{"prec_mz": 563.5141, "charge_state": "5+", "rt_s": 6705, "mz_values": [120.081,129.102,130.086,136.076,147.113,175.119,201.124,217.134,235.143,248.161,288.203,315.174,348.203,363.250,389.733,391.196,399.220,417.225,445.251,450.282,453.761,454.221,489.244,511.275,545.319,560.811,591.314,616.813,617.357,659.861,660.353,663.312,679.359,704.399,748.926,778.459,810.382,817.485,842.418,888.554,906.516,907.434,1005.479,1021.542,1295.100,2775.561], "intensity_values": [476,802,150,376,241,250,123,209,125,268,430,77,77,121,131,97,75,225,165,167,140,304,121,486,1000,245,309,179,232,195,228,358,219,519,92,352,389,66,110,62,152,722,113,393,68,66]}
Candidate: SDKFLIIPLHSLMPTVN[+0.9840]QTQVFKR (very likely)
PTMs: deamidation on N17
Precursor mass error: +1.1 ppm
Matched intensity: 43%
Backbone bonds with an ion: 10 of 23
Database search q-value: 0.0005
Protein: ATP-dependent DNA/RNA helicase DHX36 (DHX36, Q9H2U1)
Protein positions: 516-539
Order not shown by the fragments: S1-L5, P8-M13, P14-T15, T19-V21, F22-K23
Assignments: 120.081 = imm(F), 175.119 = y1, 201.124 = internal SL, 217.134 = y3-NH3²⁺, 348.203 = internal PLH, 389.733 = y6²⁺, 391.196 = internal DKF, 445.251 = y7-NH3²⁺, 450.282 = y3, 453.761 = y7²⁺, 511.275 = y8²⁺, 560.811 = y9²⁺, 591.314 = b5, 617.357 = b11-H2O²⁺, 659.861 = y11²⁺, 679.359 = internal PLHSLM, 704.399 = b6, 778.459 = y6, 817.485 = b7, 906.516 = y7, 1021.542 = y8

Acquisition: Sample species: Homo sapiens. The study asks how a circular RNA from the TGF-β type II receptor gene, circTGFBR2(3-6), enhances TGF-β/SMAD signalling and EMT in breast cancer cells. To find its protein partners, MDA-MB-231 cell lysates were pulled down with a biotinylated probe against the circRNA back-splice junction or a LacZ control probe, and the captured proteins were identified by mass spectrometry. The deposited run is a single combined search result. Experimental condition: strain: MDA-MB-231; material: cell lysate; extract: RNA pull-down with biotinylated antisense probe, on-bead tryptic digest. Proteins were digested with trypsin. Measured on Orbitrap Exploris 480 (HCD).